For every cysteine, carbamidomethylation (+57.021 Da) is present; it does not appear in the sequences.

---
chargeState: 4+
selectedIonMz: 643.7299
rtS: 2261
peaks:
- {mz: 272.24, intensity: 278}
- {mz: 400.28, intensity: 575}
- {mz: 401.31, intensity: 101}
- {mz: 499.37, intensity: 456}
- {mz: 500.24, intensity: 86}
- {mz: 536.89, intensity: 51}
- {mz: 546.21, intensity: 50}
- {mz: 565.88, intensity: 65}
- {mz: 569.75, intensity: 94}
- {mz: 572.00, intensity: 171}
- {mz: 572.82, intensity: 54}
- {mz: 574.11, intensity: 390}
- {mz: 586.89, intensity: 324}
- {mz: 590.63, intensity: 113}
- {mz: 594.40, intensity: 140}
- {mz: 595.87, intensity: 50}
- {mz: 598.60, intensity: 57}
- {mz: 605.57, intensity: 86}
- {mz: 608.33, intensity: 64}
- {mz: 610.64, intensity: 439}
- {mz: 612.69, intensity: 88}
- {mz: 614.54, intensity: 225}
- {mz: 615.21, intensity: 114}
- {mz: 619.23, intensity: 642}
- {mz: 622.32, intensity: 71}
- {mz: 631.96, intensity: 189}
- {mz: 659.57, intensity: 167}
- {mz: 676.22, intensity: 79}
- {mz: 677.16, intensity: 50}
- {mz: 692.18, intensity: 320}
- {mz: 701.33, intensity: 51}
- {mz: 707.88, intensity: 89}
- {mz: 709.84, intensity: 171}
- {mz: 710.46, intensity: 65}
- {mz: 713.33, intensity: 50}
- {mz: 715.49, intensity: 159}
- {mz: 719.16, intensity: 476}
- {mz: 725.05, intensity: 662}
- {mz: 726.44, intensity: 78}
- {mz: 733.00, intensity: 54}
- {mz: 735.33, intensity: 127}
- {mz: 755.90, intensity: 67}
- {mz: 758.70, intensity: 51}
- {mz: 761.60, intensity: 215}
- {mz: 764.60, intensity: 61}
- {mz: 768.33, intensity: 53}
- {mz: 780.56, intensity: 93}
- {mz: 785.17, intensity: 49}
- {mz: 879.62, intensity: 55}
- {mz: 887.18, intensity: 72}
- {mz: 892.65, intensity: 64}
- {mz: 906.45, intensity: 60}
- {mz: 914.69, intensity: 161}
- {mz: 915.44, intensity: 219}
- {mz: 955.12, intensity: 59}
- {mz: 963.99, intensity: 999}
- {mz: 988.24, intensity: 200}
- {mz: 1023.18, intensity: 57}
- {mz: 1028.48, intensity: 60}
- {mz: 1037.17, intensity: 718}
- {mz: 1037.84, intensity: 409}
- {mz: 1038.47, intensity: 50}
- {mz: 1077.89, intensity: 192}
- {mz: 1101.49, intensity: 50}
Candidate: HEAEDCKFS(ph)DDS(ph)DDDFVQPR
Estimated confidence: probable
Alternative assignments: none close
Modifications: phosphorylation on S9 and phosphorylation on S12
Formula: C99H144N28O47P2S
Precursor error: -1.2 ppm
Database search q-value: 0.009
Source protein: Transcription intermediary factor 1-alpha (Trim24, Q64127)
Protein positions: 1018-1037
Species: Mus musculus
Neutral mass: 2570.890 Da
Order taken from the database: H1-D11, S12-D14, P19-R20
Interpreted peaks: 963.99 b15++, 1037.17 b16++, 725.05 b17+++, 619.23 prec-H3PO4++++, 400.28 y3, 499.37 y4, 692.18 b16+++, 272.24 y2, 761.60 y6, 988.24 b16-H3PO4++, 1077.89 b17-H2O++, 401.31 y3 iso1, 707.88 b11++, 500.24 y4 iso1, 906.45 b14++

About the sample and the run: Sampled organism(s): Mus musculus. Recorded for this sample: run type: fraction series; material: testis; extract: phosphopeptides, SCX-IMAC enrichment; fraction: 11. Proteins were subjected to digestion with trypsin. The spectra come from LTQ Orbitrap, and fragmentation was by CID. Low-resolution MS/MS; allow 0.5 m/z on fragment masses.